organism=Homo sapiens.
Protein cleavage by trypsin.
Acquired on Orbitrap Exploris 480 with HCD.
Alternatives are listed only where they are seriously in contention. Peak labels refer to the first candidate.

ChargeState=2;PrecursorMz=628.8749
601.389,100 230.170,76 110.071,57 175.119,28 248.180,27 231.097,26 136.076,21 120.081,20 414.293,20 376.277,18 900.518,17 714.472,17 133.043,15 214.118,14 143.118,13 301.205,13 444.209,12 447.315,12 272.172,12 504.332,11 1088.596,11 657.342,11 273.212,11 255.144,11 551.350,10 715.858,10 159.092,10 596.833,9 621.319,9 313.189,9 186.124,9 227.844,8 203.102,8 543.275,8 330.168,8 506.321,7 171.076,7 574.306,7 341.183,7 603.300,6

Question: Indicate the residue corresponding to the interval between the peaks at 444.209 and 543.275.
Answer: Taking the difference yields 99.066, in agreement with valine (V), residue mass 99.068.

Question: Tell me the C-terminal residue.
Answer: K, lysine.

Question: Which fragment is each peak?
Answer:
ion	m/z
y1	376.277
y2	447.315
y3	504.332
y4	601.389
y5	714.472
b2	231.097
b3	330.168
b4	444.209
b5	543.275
a2	203.102
int VNV	313.189
intact tag	230.170

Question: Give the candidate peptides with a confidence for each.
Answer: TEVNVLPGAK[TMT6plex]
Probability: 99%
Next best: none close

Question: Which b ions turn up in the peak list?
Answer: b2, b3, b4 and b5.

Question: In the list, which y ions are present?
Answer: y1, y2, y3, y4 and y5.

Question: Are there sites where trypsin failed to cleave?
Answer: No missed sites.